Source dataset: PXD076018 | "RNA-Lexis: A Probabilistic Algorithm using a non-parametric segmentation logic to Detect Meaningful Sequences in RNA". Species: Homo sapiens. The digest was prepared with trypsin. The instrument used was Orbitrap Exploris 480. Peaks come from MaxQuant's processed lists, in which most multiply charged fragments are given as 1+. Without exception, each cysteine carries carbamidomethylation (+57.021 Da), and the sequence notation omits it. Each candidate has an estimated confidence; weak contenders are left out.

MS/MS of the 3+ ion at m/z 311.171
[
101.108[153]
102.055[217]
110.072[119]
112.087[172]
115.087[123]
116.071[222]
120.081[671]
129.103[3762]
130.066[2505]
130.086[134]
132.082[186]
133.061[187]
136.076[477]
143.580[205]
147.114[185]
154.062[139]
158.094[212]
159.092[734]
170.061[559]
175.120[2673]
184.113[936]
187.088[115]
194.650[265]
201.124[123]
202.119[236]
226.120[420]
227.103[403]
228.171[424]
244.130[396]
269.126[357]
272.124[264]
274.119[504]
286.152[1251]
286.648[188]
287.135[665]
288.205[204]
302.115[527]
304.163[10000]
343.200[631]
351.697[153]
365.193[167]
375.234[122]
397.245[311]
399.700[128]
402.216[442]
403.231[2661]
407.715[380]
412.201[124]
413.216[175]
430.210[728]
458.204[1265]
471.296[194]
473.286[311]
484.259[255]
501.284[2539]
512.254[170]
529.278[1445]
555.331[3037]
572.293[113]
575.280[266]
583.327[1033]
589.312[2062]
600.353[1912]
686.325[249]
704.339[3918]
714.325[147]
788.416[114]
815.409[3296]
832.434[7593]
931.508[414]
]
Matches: {"VKDWVER": "99%"}
PTMs: none; Explained intensity: 66%; Cleavages seen: 6 of 6; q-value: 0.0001; Precursor neutral mass: 930.491 Da
Fragment ions: {"K immonium": 101.108, "E immonium": 102.055, "R-NH3 immonium": 112.087, "y2-H2O++": 143.580, "y1-NH3": 158.094, "W immonium": 159.092, "y1": 175.120, "y3++": 202.119, "b2": 228.171, "internal KD": 244.130, "internal DW-CO": 274.119, "y2-H2O": 286.152, "y4-NH3++": 286.648, "y2-NH3": 287.135, "internal DW": 302.115, "y2": 304.163, "b3": 343.200, "y3": 403.231, "y6-H2O++": 407.715, "internal KDW": 430.210, "a4": 501.284, "b4-NH3": 512.254, "b4": 529.278, "y4": 589.312, "y5-H2O": 686.325, "y5": 704.339, "y6-NH3": 815.409, "y6": 832.434, "precursor": 931.508}